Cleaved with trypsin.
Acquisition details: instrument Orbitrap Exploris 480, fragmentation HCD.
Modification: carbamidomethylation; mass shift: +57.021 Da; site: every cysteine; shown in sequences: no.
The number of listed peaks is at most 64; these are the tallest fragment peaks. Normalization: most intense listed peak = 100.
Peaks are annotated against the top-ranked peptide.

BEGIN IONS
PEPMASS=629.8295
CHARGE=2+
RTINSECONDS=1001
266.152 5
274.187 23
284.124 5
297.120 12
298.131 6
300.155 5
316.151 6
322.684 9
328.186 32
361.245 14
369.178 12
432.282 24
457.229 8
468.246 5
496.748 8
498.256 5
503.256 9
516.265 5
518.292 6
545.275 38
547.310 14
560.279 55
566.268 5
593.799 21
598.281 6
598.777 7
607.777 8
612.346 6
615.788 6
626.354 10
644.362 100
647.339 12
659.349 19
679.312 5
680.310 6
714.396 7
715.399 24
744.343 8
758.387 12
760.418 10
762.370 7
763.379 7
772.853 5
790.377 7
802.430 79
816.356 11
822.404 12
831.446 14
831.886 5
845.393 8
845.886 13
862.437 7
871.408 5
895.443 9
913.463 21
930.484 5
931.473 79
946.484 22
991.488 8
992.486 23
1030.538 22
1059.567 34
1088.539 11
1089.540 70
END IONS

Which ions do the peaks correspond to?
644.36 y6; 931.47 y9; 802.43 y8; 328.19 b3; 432.28 y4; 715.40 y7; 1030.54 y10; 913.46 y9-H2O; 547.31 y5; 361.25 y3; 626.35 y6-H2O; 322.68 y6++; 457.23 b4; 316.15 internal VES; 284.12 internal APN(+0.98); 498.26 internal PN(+0.98)ATL

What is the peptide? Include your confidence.
DLVESAPN(+0.98)ATLK (confidence 99%)

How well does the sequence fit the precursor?
Error in ppm: -0.6 (calculated m/z 629.8299).

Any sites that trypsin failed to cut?
It has none.